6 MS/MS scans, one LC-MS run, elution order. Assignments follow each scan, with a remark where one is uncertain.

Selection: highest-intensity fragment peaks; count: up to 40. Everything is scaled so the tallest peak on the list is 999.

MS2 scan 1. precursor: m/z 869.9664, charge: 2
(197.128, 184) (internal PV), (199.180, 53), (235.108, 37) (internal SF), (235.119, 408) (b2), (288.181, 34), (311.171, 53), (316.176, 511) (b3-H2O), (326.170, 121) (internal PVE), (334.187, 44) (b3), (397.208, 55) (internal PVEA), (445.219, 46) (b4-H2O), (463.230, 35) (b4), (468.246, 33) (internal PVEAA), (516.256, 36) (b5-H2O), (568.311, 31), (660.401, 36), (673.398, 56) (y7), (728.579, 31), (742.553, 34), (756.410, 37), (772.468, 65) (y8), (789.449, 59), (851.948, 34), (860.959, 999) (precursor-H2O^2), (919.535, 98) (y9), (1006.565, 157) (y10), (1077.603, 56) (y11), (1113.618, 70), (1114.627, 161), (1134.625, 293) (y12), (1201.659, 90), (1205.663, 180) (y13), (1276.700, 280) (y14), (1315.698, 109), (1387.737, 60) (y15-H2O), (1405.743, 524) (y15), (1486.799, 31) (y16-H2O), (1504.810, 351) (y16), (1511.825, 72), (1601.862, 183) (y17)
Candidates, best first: {"HPVEAAGASFVTGIVAGR": 0.99}

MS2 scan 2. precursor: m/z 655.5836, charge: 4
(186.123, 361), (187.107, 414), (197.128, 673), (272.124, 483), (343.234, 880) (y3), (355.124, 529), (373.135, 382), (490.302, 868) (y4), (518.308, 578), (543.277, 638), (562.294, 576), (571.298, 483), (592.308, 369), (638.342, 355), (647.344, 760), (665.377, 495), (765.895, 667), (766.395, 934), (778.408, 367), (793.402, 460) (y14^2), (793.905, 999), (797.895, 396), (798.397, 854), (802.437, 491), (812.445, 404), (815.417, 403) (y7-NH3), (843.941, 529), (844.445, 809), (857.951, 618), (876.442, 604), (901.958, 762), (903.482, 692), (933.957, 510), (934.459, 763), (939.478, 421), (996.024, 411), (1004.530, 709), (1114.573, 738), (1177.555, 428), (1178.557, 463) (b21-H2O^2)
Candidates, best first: {"SAEENVLYKGPVSFEHNLDFPVK": 0.60}

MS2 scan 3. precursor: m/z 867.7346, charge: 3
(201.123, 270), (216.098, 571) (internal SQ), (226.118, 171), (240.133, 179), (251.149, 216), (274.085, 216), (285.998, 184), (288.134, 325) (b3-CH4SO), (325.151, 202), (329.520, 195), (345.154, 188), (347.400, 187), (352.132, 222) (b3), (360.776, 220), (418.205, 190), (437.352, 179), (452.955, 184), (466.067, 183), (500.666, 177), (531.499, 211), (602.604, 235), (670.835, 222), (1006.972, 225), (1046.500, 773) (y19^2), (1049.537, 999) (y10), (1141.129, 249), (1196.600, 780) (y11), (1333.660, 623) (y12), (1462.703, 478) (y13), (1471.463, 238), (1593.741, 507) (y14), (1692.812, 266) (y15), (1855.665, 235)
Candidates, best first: {"FGM(ox)SAPSSQVMEHFGFTAENIAAR": 0.90}

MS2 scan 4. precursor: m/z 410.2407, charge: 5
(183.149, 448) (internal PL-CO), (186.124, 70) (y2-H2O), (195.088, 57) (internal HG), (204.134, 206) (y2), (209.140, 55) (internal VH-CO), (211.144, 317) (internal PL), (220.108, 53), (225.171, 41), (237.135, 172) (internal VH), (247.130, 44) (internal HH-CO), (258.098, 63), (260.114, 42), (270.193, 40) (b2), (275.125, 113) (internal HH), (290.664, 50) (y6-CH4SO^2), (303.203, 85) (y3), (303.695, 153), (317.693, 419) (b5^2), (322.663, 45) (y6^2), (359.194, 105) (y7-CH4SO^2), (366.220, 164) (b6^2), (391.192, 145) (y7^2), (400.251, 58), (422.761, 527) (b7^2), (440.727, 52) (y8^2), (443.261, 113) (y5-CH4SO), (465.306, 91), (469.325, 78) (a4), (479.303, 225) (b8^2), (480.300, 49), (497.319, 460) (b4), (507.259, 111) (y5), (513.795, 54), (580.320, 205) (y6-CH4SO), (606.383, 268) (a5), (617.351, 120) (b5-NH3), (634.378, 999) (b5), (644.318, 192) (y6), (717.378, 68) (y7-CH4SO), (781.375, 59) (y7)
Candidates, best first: {"RILNHPLIPLVHHGM(ox)VGK": 0.99}

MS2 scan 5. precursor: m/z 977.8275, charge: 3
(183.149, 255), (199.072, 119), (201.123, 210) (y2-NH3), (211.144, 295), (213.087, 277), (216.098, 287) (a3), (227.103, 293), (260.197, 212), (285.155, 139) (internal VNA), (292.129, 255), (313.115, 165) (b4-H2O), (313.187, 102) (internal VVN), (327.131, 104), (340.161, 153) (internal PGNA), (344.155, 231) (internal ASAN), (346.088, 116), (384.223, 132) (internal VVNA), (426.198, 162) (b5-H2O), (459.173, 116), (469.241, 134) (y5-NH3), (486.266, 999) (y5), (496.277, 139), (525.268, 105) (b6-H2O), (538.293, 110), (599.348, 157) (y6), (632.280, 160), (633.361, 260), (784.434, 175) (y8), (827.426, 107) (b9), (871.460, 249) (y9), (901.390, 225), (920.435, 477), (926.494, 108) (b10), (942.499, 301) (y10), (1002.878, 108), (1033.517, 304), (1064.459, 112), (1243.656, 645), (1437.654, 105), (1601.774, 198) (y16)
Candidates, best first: {"AGDSIVVNAVYQIPDFGGWASANLPGNAK": 0.90}

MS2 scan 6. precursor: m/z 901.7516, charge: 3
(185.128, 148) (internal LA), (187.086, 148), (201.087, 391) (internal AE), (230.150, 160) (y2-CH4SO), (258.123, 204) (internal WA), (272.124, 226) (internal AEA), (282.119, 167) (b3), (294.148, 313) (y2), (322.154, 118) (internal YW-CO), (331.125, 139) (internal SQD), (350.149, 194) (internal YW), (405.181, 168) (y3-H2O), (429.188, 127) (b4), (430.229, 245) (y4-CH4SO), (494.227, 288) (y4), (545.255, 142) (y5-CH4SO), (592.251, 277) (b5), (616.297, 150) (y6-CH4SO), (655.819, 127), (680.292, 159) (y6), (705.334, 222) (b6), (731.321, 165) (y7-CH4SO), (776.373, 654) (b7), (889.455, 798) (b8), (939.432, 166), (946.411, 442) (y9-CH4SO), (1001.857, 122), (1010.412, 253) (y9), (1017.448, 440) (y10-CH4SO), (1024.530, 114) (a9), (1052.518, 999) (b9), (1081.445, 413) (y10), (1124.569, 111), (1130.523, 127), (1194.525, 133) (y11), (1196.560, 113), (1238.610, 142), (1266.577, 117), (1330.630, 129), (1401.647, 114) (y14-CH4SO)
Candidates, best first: {"GSHFYLALYWAEALASQDADAEM(ox)K": 0.99}

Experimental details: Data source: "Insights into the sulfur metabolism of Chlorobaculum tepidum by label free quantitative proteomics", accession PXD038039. The sample was taken from Chlorobaculum tepidum TLS. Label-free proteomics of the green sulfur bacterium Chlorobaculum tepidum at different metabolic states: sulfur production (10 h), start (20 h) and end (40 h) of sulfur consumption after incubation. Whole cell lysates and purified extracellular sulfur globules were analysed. Experimental condition: material: whole cell lysate; time: 20 hours post incubation. Digestion enzyme: trypsin. The fragmentation method was HCD.